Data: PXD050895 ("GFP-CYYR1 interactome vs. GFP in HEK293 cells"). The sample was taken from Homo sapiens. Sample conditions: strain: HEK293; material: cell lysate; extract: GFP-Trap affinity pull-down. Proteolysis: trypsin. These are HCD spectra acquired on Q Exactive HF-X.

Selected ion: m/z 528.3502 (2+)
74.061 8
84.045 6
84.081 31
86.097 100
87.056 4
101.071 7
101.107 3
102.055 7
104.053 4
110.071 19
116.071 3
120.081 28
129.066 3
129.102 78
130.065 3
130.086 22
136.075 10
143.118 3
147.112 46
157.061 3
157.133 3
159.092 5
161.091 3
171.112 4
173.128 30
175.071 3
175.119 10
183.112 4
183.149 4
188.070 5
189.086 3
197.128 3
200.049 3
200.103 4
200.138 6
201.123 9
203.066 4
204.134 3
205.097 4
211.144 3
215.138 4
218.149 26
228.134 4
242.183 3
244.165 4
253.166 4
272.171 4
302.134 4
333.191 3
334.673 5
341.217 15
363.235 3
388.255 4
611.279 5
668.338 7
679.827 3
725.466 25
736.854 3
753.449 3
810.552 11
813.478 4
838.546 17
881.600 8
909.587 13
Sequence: LRALTLGLAK (prob. 0.90)
Modifications: none
Mass error: -0.4 ppm
Matched intensity: 60%
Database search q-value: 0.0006
From protein: Protein PAXX (PAXX, Q9BUH6)
Taxon: Homo sapiens
Measured neutral mass: 1054.686 Da
Order not fixed by the main ion series: L1-L6
Fragment annotation: 74.061 is imm T, 84.081 is imm K-NH3, 86.097 is imm L/I, 101.107 is imm K, 129.102 is y1-H2O, 130.086 is y1-NH3, 147.112 is y1, 200.138 is y2-H2O, 201.123 is y2-NH3, 218.149 is y2, 253.166 is b2-NH3, 363.235 is b7 2+, 388.255 is y4, 725.466 is b7, 810.552 is a8, 838.546 is b8, 909.587 is b9